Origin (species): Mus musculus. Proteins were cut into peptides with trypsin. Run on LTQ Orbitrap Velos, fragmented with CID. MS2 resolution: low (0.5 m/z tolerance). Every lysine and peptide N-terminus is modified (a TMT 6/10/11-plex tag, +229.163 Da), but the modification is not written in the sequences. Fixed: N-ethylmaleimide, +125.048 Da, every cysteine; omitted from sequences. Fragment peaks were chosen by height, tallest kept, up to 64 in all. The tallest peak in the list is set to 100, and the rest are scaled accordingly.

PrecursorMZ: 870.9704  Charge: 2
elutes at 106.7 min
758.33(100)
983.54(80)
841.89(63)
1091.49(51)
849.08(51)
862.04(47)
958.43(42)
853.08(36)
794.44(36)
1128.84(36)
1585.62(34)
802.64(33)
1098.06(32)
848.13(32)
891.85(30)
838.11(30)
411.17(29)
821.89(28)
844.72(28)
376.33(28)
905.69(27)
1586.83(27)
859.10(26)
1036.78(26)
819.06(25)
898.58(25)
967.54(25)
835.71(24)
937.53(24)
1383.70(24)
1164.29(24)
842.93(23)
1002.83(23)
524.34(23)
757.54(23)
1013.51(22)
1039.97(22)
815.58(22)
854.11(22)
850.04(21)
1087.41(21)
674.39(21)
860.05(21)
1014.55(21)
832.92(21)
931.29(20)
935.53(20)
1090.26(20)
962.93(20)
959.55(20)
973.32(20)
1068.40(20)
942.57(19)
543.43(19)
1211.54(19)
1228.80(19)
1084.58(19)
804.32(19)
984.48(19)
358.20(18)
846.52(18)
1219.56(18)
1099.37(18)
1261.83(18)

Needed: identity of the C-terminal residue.
R, arginine.

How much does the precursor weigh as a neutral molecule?
It comes to 1739.926 Da, via (m/z − 1.00728) × 2.

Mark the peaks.
| m/z | ion |
|---|---|
| 983.54 | y8 |
| 1211.54 | y10 +LD |
| 1383.70 | y12 +TA |
| 358.20 | b1 +Q |
| 758.33 | b5 |
| 942.57 | b7 +IA |
| 1013.51 | b8 +A |
| 862.04 | precursor-H2O++ |
| 984.48 | y8 iso1 |

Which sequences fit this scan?
1) QTALDIAAFWGYR - very likely

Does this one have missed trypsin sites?
Count: 0.

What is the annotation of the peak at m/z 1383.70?
For m/z 1383.70, the assignment is y12: the last 12 residues (TALDIAAFWGYR), charge 1+.